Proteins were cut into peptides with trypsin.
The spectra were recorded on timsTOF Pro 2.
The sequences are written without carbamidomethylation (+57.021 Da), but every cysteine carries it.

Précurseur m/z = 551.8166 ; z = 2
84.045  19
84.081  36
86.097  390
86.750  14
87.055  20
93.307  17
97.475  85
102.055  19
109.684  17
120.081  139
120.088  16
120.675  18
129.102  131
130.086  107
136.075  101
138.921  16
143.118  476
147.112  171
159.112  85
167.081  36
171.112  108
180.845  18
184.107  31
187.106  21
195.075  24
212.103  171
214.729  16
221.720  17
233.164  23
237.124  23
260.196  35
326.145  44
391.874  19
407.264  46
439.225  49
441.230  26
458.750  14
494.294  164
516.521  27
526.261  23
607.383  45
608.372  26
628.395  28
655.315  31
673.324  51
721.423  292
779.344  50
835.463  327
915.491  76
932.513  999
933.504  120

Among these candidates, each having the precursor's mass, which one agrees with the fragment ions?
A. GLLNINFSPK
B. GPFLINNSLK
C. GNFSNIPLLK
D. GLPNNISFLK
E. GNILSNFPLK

D - GLPNNISFLK. Matched b and y ion counts: 3 for A, 2 for B, 2 for C, 9 for D and 2 for E.

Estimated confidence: 0.99
Assigned peaks:
- 84.081: imm(K-NH3)
- 86.097: imm(L/I)
- 87.055: imm(N)
- 120.081: imm(F)
- 129.102: y1-H2O
- 130.086: y1-NH3
- 143.118: a2
- 147.112: y1
- 171.112: b2
- 184.107: PN-CO internal
- 212.103: PN internal
- 260.196: y2
- 326.145: PNN internal
- 407.264: y3
- 439.225: LPNN internal
- 494.294: y4
- 526.261: PNNIS internal
- 607.383: y5
- 673.324: PNNISF internal
- 721.423: y6
- 835.463: y7
- 915.491: y8-NH3
- 932.513: y8